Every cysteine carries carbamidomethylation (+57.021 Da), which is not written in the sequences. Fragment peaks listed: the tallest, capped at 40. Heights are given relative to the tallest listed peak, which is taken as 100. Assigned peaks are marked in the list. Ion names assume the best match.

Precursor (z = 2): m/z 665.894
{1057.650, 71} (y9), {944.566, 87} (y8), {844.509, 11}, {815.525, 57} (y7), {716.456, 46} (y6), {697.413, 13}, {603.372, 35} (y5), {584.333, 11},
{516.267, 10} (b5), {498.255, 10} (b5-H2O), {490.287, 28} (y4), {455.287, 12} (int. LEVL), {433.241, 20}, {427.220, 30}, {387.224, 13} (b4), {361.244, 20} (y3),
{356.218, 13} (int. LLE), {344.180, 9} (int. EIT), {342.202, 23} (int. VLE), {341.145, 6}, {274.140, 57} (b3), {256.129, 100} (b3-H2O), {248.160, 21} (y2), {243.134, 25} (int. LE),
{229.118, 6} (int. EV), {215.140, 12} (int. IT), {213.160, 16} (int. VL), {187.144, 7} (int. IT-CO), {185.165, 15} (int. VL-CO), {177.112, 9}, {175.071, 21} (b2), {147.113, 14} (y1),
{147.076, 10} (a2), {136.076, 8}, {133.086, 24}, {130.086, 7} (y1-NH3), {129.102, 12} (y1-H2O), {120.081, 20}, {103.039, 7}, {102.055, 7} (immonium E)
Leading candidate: SSVLEVLLEITK - 99%
PTMs: none; Formula: C60H107N13O20; Theoretical neutral mass: 1329.7755 Da; Share of listed intensity explained: 83%; Backbone bonds with an ion: 10 of 11; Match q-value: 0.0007; Neutral mass: 1329.773 Da; Order not fixed by the main ion series: none

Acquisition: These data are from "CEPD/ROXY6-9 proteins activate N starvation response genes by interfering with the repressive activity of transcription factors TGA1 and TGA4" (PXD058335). Organism: Arabidopsis thaliana. Sample conditions: strain: Col-0; material: root; treatment: biotin 150 µM, 1 h; extract: streptavidin pull-down of biotinylated proteins. Digestion protease: trypsin. The peptides were measured on Q Exactive HF. These are deconvoluted peaks, so an ion of higher charge, the precursor included, can appear at its 1+ m/z.